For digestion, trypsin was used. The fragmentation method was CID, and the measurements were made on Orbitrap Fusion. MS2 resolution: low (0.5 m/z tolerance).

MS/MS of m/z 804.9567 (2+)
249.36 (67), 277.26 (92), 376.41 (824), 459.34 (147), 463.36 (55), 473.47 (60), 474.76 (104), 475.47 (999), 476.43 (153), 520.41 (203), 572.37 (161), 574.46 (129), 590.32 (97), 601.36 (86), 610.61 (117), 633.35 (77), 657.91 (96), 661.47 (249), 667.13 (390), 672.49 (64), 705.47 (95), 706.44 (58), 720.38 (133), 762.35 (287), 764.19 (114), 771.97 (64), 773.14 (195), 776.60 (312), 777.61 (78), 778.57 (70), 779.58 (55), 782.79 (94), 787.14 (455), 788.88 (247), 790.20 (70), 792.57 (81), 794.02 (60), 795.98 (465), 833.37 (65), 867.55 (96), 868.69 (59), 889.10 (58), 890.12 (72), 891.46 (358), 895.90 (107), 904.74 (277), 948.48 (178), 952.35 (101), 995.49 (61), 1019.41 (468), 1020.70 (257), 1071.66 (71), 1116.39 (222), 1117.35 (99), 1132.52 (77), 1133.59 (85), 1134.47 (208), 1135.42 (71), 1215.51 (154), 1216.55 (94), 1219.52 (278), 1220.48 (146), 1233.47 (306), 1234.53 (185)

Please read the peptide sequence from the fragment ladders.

A neutral mass of 1607.899 Da follows from the precursor at m/z 804.9567 with charge 2+.

From the C-terminus, the y series, with water plus one proton (19.018) as its origin:
y1 376.41: +357.39 = K(+229.16)
y2 475.47: +99.06 = V
y3 574.46: +98.99 = V
y4 661.47: +87.01 = S
y5 776.60: +115.13 = D
y6 904.74: +128.14 = Q
y7 1019.41: +114.67 = D
y8 1132.52: +113.11 = L/I
y9 1219.52: +87.00 = S
Subtracting the last y ion from MH+: 389.39 = a gap (residues unknown)

Stepping through the b ions from the N-terminus, beginning from a proton (1.007):
b2 277.26: +276.25 = possibly E + F, or E + M(+15.99), or L/I + Y
b? 590.32: +313.06 = a gap (residues unknown)
b? 705.47: +115.15 = D
b? 833.37: +127.90 = Q
b? 948.48: +115.11 = D
b? 1134.47: +185.99 = possibly W, or A + D, or E + G, or S + V
b? 1233.47: +99.00 = V
Remaining mass between the last b ion and MH+ - H2O: 357.43 = K(+229.16)

b 277.26 plus y 1219.52 differs from the neutral mass plus two protons by 113.13 = L/I

The steps fix <276.25>LSLDQDSVVK[TMT6plex], where a mass stands for residues that they leave open. L stands for leucine or isoleucine, which have the same mass.

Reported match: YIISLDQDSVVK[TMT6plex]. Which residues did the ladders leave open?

The gap of 276.25 is YI, calculated 276.147.
Calculated mass 1607.897 Da; observed 1607.899 Da.

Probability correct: 99%
Annotated peaks: y2 = 475.47, y1 = 376.41, y7 = 1019.41, p-H2O++ = 795.98, y10++ = 667.13, y5 = 776.60, b11 = 1233.47, y9 = 1219.52, y6 = 904.74, y4 = 661.47, b10 = 1134.47, b11 iso1 = 1234.53, b8 = 948.48, b5-H2O = 572.37, b11-H2O = 1215.51, y2 iso1 = 476.43, b4-H2O = 459.34, y9 iso1 = 1220.48, y3 = 574.46, y9++ = 610.61, b5 = 590.32, b6 = 705.47, b11-H2O iso1 = 1216.55, b2 = 277.26, y5 iso1 = 777.61, y8 = 1132.52, b10 iso1 = 1135.42, a2 = 249.36, b7 = 833.37